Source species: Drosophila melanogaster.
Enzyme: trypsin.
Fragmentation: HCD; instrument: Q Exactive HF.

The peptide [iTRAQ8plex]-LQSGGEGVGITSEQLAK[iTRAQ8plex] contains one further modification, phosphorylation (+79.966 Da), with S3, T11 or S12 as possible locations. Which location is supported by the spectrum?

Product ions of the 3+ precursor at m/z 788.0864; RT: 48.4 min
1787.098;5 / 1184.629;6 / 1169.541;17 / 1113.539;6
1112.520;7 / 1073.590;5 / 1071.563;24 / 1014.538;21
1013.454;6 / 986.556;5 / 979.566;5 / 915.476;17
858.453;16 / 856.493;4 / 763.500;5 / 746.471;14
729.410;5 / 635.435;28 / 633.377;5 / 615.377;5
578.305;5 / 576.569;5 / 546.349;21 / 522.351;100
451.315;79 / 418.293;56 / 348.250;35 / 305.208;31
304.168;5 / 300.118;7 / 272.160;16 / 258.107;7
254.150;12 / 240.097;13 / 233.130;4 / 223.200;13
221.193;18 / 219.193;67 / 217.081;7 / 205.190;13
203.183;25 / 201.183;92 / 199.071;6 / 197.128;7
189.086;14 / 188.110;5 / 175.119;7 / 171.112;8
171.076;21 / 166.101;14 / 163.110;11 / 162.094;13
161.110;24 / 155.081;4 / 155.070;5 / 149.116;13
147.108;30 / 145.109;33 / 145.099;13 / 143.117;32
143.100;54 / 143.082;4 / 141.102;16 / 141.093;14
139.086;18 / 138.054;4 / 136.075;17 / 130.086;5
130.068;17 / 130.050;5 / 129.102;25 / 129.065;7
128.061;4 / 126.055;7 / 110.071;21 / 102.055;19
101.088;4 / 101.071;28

[iTRAQ8plex]-LQS[Phospho]GGEGVGITSEQLAK[iTRAQ8plex], modified at S3. b7+ at 1013.454, b8+ at 1112.520 and b9+ at 1169.541 can be explained by S3 but not by T11. b7+ at 1013.454, b8+ at 1112.520 and b9+ at 1169.541 can be explained by S3 but not by S12.

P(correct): 99%
Identified fragments: 522.351 -> y2+, 451.315 -> y1+, 418.293 -> b1+, 305.208 -> cleaved tag, 635.435 -> y3+, 101.071 -> Imm-Q, 1071.563 -> b9-H3PO4+, 1014.538 -> b8-H3PO4+, 546.349 -> b2+, 102.055 -> Imm-E, 915.476 -> b7-H3PO4+, 1169.541 -> b9+, 272.160 -> internal-GIT, 858.453 -> b6-H3PO4+, 746.471 -> y4-NH3+, 254.150 -> internal-GIT-H2O, 1112.520 -> b8+, 1013.454 -> b7+, 729.410 -> b5-H3PO4+, 979.566 -> y6+, 615.377 -> b3-H3PO4+